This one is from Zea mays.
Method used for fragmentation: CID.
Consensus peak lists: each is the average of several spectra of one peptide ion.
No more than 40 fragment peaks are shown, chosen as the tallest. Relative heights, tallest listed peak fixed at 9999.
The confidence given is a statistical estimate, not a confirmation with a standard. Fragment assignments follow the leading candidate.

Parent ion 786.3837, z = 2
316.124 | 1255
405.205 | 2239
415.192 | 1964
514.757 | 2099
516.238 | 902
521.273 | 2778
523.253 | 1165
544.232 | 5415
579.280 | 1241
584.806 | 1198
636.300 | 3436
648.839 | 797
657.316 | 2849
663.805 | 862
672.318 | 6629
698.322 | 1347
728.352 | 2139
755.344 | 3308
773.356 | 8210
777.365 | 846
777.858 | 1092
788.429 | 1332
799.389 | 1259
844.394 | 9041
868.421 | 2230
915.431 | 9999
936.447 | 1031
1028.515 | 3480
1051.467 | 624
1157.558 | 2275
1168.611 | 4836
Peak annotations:
521.27,y5+
636.30,y6+
773.36,y7+
844.39,y8+
915.43,y9+
1028.52,y10+
514.76,y10++
1157.56,y11+
579.28,y11++
672.32,y12++
415.19,b3+
544.23,b4+
657.32,b5+
728.35,b6+
799.39,b7+
936.45,b8+
1051.47,b9+
755.34,y7-H2O+
663.81,y12-NH3++
516.24,a4+
777.37,prec-H2O++
777.86,prec-NH3++
316.12,internal-WE
Match: DIWELAAHDAAFGR
Certainty: high, 99%
Modified residues: none